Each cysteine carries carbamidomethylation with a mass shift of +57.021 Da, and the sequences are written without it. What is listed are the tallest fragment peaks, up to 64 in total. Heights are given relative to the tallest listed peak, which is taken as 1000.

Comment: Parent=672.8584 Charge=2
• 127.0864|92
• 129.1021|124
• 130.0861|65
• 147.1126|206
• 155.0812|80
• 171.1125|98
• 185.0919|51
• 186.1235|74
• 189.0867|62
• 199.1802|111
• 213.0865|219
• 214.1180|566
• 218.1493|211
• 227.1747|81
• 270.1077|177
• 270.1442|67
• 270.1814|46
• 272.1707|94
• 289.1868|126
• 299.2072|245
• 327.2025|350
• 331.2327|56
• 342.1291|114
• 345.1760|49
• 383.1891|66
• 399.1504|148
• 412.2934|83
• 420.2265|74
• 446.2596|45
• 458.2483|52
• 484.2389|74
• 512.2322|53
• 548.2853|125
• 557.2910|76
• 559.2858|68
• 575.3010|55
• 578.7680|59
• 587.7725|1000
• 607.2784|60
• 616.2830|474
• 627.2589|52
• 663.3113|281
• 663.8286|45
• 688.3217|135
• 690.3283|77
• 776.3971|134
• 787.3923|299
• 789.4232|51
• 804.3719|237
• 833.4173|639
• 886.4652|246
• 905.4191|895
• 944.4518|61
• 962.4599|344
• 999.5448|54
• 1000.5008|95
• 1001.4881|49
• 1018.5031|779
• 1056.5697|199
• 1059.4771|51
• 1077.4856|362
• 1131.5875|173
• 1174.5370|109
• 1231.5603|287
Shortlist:
1) GGVILTNDEDLAK | 0.90
Modified residues: none | Calculated mass: 1343.6933 Da | Backbone bonds with an ion: 10 of 12 | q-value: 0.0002
Ion assignments:
• 127.0864|92 <unassigned>
• 129.1021|124 <y1-H2O>
• 130.0861|65 <y1-NH3>
• 147.1126|206 <y1>
• 155.0812|80 <unassigned>
• 171.1125|98 <unassigned>
• 185.0919|51 <unassigned>
• 186.1235|74 <a3>
• 189.0867|62 <unassigned>
• 199.1802|111 <unassigned>
• 213.0865|219 <unassigned>
• 214.1180|566 <b3>
• 218.1493|211 <y2>
• 227.1747|81 <unassigned>
• 270.1077|177 <unassigned>
• 270.1442|67 <unassigned>
• 270.1814|46 <internal GVI>
• 272.1707|94 <unassigned>
• 289.1868|126 <unassigned>
• 299.2072|245 <a4>
• 327.2025|350 <b4>
• 331.2327|56 <y3>
• 342.1291|114 <unassigned>
• 345.1760|49 <unassigned>
• 383.1891|66 <unassigned>
• 399.1504|148 <unassigned>
• 412.2934|83 <unassigned>
• 420.2265|74 <unassigned>
• 446.2596|45 <y4>
• 458.2483|52 <unassigned>
• 484.2389|74 <unassigned>
• 512.2322|53 <unassigned>
• 548.2853|125 <unassigned>
• 557.2910|76 <y5-H2O>
• 559.2858|68 <unassigned>
• 575.3010|55 <y5>
• 578.7680|59 <unassigned>
• 587.7725|1000 <unassigned>
• 607.2784|60 <unassigned>
• 616.2830|474 <unassigned>
• 627.2589|52 <unassigned>
• 663.3113|281 <unassigned>
• 663.8286|45 <unassigned>
• 688.3217|135 <unassigned>
• 690.3283|77 <y6>
• 776.3971|134 <unassigned>
• 787.3923|299 <unassigned>
• 789.4232|51 <unassigned>
• 804.3719|237 <y7>
• 833.4173|639 <unassigned>
• 886.4652|246 <unassigned>
• 905.4191|895 <y8>
• 944.4518|61 <unassigned>
• 962.4599|344 <unassigned>
• 999.5448|54 <unassigned>
• 1000.5008|95 <y9-H2O>
• 1001.4881|49 <unassigned>
• 1018.5031|779 <y9>
• 1056.5697|199 <unassigned>
• 1059.4771|51 <unassigned>
• 1077.4856|362 <unassigned>
• 1131.5875|173 <y10>
• 1174.5370|109 <unassigned>
• 1231.5603|287 <unassigned>
Probably mixed in: IGPDEGLDQMAAK/2 at m/z 672.83, with b2 171.1125, y3 289.1868, b4 383.1891, y4 420.2265, b5 512.2322, y5 548.2853, y6 663.3113, y7 776.3971, y8 833.4173, y9 962.4599, y10 1077.4856, y11 1174.5370, y12 1231.5603

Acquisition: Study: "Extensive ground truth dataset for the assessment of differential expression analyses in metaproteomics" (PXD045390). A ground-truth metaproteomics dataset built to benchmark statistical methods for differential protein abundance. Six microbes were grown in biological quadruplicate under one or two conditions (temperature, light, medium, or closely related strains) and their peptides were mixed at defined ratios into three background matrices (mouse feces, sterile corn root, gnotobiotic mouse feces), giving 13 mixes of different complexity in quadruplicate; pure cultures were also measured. Enzyme used for proteolysis: trypsin. These are HCD spectra acquired on Orbitrap Exploris 480.